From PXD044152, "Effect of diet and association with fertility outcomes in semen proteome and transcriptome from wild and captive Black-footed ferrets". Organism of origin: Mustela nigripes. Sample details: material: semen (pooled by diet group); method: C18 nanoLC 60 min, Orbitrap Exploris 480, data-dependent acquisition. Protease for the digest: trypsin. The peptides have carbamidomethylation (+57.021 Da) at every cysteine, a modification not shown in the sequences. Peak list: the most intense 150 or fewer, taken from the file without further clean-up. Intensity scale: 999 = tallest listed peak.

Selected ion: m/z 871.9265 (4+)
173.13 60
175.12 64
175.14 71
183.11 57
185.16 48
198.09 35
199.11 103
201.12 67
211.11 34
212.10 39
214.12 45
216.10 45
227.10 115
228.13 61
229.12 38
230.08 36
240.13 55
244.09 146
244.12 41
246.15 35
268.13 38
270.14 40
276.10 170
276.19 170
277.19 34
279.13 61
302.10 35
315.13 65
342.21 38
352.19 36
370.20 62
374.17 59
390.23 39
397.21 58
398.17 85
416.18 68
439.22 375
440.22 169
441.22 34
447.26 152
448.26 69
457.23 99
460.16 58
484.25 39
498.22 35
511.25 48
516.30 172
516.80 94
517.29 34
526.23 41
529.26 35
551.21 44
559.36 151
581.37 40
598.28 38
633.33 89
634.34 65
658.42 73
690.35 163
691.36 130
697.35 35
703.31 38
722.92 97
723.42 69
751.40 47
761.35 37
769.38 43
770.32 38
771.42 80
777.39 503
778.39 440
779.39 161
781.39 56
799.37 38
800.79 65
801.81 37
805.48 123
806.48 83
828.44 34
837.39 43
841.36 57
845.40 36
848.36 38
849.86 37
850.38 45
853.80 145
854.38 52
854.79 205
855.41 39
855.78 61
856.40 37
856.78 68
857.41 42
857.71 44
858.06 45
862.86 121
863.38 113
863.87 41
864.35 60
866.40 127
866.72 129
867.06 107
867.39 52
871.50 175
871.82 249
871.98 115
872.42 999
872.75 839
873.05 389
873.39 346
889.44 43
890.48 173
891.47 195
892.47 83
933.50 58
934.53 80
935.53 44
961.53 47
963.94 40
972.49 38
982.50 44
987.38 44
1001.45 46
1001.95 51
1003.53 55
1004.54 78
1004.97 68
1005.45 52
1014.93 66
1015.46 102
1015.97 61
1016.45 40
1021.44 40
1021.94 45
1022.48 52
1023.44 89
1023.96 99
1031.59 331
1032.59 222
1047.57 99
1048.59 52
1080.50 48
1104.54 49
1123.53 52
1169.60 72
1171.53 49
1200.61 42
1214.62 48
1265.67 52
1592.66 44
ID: DQATIDQTFQELDADKDGEVSFPEFVSLLAR (strong)
Modified residues: none | Molecular formula: C153H234N38O55 | Monoisotopic mass: 3483.6682 Da | Bonds covered: 13 of 30 | Neutral mass: 3483.677 Da | Stretches of unproven order: D1-Q2, D6-E11, L12-V20, S21-F22, S27-L29
Fragment matches:
1031.59 y9
1032.59 y9 iso1
516.30 y9^2
559.36 y5
244.09 b2
805.48 y7
516.80 y9^2 iso1
398.17 b4-18
806.48 y7 iso1
934.53 y8
658.42 y6
416.18 b4
315.13 b3
175.12 y1
1265.67 y11
1104.54 y20^2
511.25 b5-18
216.10 a2
935.53 y8 iso1
342.21 y3-17
246.15 y2
529.26 b5